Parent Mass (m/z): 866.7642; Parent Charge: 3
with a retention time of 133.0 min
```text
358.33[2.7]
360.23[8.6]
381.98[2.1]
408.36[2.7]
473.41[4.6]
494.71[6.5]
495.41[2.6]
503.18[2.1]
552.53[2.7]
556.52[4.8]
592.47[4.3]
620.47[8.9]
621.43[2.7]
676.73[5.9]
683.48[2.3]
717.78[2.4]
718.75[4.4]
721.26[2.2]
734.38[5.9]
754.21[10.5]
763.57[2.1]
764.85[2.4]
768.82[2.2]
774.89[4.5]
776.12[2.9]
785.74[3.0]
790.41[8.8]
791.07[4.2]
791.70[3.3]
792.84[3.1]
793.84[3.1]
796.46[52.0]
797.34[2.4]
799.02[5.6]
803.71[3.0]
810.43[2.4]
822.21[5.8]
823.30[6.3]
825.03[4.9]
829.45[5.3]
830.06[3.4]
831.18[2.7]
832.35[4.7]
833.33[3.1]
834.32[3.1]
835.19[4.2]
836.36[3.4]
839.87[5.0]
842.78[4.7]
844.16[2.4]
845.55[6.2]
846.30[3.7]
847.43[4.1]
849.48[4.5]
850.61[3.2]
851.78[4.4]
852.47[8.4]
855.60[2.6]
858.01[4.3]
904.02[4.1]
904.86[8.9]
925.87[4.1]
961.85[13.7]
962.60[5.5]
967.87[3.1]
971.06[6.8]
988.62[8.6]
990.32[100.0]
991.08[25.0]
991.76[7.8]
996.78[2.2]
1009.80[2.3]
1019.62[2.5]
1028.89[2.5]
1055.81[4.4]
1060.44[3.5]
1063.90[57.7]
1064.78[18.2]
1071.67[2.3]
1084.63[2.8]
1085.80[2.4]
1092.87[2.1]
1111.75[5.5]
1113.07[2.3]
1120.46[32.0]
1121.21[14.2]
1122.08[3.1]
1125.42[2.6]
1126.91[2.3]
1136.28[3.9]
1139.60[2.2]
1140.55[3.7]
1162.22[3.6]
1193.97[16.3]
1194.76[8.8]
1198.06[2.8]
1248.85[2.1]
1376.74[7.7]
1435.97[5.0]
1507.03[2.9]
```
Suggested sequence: LVM[Oxidation]LFGDNLLDFTDPKEATAESR
Posterior probability: 0.99
Monoisotopic mass: 2597.2683 Da; Precursor error: +0.9 ppm; Matched intensity: 45%; Backbone bonds with an ion: 8 of 22; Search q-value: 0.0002; From protein: 5'-nucleotidase, lipoprotein e(P4) family protein (NWMN_0249, A0A0H3K5Z1); Residues: 213-235; Order taken from the database: L1-V2, D7-L9, L10-D14, P15-K16, E17-R23
Peaks accounted for:
  360.23 b3
  473.41 b4
  620.47 b5
  621.43 b5 M+1
  763.57 y7
  790.41 y14^2 or y21-18^3
  796.46 y21^3
  961.85 y17^2
  988.62 y9
  990.32 y18^2
  1019.62 b9
  1063.90 y19^2
  1120.46 y20^2
  1193.97 y21^2

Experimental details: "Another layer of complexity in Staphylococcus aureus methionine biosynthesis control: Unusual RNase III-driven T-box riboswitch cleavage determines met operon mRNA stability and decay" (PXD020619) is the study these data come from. The material is from Staphylococcus aureus subsp. aureus str. Newman. Conditions of this sample: strain: Newman; material: cells; medium: chemically defined medium without methionine; treatment: methionine addition after methionine deprivation; dose: 10 mM methionine; time: 60 min after methionine addition; method: Orbitrap Elite, label-free. Proteins were digested with trypsin. Precursor fragmentation: CID. Low-resolution MS/MS; allow 0.5 m/z on fragment masses.